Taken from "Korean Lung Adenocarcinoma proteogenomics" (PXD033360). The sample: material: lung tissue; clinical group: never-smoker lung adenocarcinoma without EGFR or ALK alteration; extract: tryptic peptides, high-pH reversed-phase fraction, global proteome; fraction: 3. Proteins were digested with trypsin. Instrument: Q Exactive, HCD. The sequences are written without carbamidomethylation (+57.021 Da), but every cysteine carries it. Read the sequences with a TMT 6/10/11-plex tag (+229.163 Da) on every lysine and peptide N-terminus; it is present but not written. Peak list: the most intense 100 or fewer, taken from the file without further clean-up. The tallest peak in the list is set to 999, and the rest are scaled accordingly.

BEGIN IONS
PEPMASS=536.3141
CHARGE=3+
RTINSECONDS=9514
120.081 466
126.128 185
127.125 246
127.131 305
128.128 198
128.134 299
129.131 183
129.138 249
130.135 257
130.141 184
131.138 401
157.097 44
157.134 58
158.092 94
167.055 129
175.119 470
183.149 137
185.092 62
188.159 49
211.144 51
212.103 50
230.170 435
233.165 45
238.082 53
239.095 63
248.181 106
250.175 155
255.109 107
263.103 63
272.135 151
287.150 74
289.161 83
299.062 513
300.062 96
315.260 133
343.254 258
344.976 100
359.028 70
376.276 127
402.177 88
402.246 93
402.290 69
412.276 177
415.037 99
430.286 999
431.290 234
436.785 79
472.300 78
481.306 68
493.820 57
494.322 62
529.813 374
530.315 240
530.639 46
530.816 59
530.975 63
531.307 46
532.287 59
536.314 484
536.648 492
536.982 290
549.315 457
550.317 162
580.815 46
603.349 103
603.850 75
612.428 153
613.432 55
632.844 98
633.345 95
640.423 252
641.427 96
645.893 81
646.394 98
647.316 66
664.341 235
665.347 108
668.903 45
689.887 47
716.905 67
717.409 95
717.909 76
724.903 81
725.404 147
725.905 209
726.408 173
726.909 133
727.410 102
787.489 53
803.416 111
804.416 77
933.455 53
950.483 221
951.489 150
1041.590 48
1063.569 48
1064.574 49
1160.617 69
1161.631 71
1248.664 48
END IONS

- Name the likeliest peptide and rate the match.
  LSPIFRDFLNR
Reliability: confident

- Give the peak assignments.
  - y1 +R, 175.119
- y2 +N, 289.161
- y3 +L, 402.246
- y4 +F, 549.315
- y5 +D, 664.341
- y10++, 632.844
- b1 +L, 343.254
- b2 +S, 430.286
- b4 +PI, 640.423
- b5 +F, 787.489
- b6++ +R, 472.300
- b7++ +D, 529.813
- b8++ +F, 603.349
- b10++ +LN, 716.905
- y1-NH3, 158.092
- y2-NH3, 272.135
- y4-H2O, 531.307
- y4-NH3, 532.287
- y5-NH3, 647.316
- y6-NH3, 803.416
- y7-NH3, 950.483
- y8-NH3, 1063.569
- y9-NH3, 1160.617
- y9-NH3++, 580.815
- b2-H2O, 412.276
- b7-NH3, 1041.590
- a1, 315.260
- a2, 402.290
- a4, 612.428
- precursor-NH3+++, 530.639
- precursor+++, 536.314
- int(SP-CO), 157.097
- int(PI-CO), 183.149
- int(SP), 185.092
- int(PI), 211.144
- int(DF), 263.103
- Imm-F, 120.081
- intact tag, 230.170
- reporter ion, 126.128
- reporter ion, 127.125
- reporter ion, 127.131
- reporter ion, 128.128
- reporter ion, 128.134
- reporter ion, 129.131
- reporter ion, 129.138
- reporter ion, 130.135
- reporter ion, 130.141
- reporter ion, 131.138
- b2 iso1, 431.290
- b7++ iso1, 530.315
- b7++ iso2, 530.816
- precursor-NH3+++ iso1, 530.975
- precursor+++ iso1, 536.648
- precursor+++ iso2, 536.982
- y4 iso1, 550.317
- b8++ iso1, 603.850
- a4 iso1, 613.432
- y10++ iso1, 633.345
- b4 iso1, 641.427
- y5 iso1, 665.347
- b10++ iso1, 717.409
- b10++ iso2, 717.909
- y6-NH3 iso1, 804.416
- y7-NH3 iso1, 951.489
- y8-NH3 iso1, 1064.574
- y9-NH3 iso1, 1161.631